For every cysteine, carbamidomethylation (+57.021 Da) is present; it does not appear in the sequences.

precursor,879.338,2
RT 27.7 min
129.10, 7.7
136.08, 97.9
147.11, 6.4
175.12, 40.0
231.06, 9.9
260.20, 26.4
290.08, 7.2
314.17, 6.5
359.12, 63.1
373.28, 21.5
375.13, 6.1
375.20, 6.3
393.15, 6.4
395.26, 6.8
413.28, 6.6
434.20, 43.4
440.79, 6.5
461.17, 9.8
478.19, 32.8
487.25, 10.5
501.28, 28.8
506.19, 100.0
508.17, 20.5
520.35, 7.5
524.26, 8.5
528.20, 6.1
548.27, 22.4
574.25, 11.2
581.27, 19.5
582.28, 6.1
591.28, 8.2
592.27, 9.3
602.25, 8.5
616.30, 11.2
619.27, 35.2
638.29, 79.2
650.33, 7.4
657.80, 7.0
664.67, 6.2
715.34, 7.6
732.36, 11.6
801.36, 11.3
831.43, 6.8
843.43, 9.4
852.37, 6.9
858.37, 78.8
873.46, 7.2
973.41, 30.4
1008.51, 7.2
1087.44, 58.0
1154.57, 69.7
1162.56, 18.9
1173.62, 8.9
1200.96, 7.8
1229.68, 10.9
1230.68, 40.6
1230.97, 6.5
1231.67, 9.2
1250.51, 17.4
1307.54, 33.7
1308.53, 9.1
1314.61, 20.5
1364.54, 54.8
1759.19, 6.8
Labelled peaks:
175.12	y(1)
434.20	y(4)
581.27	y(5)
638.29	y(6)
801.36	y(7)
858.37	y(8)
973.41	y(9)
1087.44	y(10)
1250.51	y(11)
1307.54	y(12)
1364.54	y(13)
231.06	b(2)
508.17	b(5)
478.19	y(9)-18^2
136.08	Y immonium
Best match: DDYGGYNDGYGFGSDR (prob. 99%)
Modifications: none
Formula: C75H96N20O30
Explained intensity: 46%
Protein match: Heterogeneous nuclear ribonucleoprotein H2 (HNRNPH2, P55795)
Protein positions: 244-259
Protein's organism: Homo sapiens
Observed mass: 1756.661 Da

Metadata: The sample material stems from Homo sapiens. The sample: run type: fraction series; strain: Hep3B; material: cells; health: hepatocellular carcinoma; method: Q Exactive, data-dependent LC-MS/MS; fraction: fraction 18. Tandem mass spectra were obtained by HCD.